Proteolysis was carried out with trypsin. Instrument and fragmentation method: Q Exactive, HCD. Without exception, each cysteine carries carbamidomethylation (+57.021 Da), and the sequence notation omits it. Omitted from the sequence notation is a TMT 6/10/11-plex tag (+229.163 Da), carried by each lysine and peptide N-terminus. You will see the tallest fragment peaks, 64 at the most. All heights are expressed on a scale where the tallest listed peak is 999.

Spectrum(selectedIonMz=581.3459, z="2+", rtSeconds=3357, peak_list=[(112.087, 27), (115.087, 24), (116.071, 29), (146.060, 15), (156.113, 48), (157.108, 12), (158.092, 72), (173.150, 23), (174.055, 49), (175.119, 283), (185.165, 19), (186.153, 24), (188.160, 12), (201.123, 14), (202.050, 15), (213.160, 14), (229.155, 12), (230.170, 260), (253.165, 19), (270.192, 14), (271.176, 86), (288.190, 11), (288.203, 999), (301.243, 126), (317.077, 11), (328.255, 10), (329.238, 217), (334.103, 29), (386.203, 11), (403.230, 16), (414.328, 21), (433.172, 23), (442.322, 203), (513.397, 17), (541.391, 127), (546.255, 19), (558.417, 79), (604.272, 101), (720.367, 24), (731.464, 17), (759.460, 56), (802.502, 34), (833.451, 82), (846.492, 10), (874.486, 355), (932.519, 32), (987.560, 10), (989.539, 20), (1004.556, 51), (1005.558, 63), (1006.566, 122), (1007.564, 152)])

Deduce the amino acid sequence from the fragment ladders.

The precursor appears at m/z 581.3459 with charge 2+; its neutral mass is 1160.677 Da.

From a start of water plus a proton (19.018), the y ions read from the C-terminal end:
y1 175.119: +156.101 = R
y2 288.203: +113.084 = L/I
y3 403.230: +115.027 = D
y5 720.367: +317.137 = a gap consistent with M + W
y6 833.451: +113.084 = L/I
Beyond the last y ion, up to the whole peptide (MH+): 328.23 = V with the terminal +229.16

b series (read from the N-terminus; start 1.007, a proton):
b1 329.238: +328.231 = V with the terminal +229.16
b2 442.322: +113.084 = L/I
b3 541.391: +99.069 = V
b ion 759.460: +218.069 = a gap consistent with A + M(+15.99), or M + S
b ion 874.486: +115.026 = D
From the last b ion to the whole peptide (MH+ - H2O): 269.19 = a gap consistent with L/I + R

These singly charged ions give only part of the sequence: VLV<218.069>DLR. L stands for leucine or isoleucine, which have the same mass.

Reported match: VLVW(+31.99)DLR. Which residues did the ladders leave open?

W(+31.99) accounts for the 218.069 gap (calc. 218.069).
Its calculated mass is 1160.676 Da, and the precursor gives 1160.677.

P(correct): 90%
Annotation: Imm-R-NH3 = 112.087; y1-H2O = 157.108; y1-NH3 = 158.092; y1 = 175.119; internal LV-CO = 185.165; internal LV = 213.160; whole tag = 230.170; y2-H2O = 270.192; y2-NH3 = 271.176; y2 = 288.203; a1 = 301.243; b1 = 329.238; internal W(+31.99)D = 334.103; y3-NH3 = 386.203; y3 = 403.230; a2 = 414.328; internal VW(+31.99)D = 433.172; b2 = 442.322; a3 = 513.397; b3 = 541.391; internal LVW(+31.99)D = 546.255; y4-NH3 = 604.272; y5 = 720.367; a4 = 731.464; b4 = 759.460; y6 = 833.451; a5 = 846.492; b5 = 874.486